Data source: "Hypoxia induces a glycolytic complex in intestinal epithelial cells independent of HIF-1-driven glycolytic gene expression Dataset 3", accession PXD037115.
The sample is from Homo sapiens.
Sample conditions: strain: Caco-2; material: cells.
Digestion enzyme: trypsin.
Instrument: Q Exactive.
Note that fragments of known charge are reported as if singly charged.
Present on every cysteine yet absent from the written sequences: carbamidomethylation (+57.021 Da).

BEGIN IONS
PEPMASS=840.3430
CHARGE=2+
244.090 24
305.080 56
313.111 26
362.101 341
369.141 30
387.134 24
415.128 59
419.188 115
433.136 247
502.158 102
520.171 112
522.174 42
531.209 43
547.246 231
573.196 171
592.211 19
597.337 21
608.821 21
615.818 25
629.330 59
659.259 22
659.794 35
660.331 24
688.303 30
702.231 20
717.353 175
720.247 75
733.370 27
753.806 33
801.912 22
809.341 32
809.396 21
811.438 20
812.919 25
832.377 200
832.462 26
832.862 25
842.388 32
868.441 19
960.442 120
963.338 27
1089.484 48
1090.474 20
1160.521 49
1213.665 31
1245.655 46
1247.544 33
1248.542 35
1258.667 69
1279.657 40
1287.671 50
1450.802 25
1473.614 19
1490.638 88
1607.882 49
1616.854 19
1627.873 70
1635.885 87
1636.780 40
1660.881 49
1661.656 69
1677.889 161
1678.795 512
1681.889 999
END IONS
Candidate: (ac)-M(ox)DGASAEQDGLQEDR
Confidence: near certain
PTMs: acetylation on the N-terminus and oxidation on M1
Precursor error: -1.6 ppm
Share of listed intensity explained: 45%
Cleavages seen: 12 of 14
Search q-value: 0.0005
Precursor neutral mass: 1678.671 Da
Order not fixed by the main ion series: E13-R15
Assignments:
* 305.080 = b2+
* 362.101 = b3+
* 369.141 = b4-CH4SO+
* 415.128 = b4-H2O+
* 419.188 = y3+
* 433.136 = b4+
* 502.158 = b5-H2O+
* 520.171 = b5+
* 547.246 = y4+
* 573.196 = b6-H2O+
* 659.794 = y12++
* 660.331 = y5+
* 688.303 = y13++
* 702.231 = b7-H2O+
* 717.353 = y6+
* 720.247 = b7+
* 832.377 = y7+
* 960.442 = y8+
* 963.338 = b9+
* 1089.484 = y9+
* 1160.521 = y10+
* 1247.544 = y11+
* 1248.542 = y11+ isotope
* 1473.614 = y14-NH3+
* 1490.638 = y14+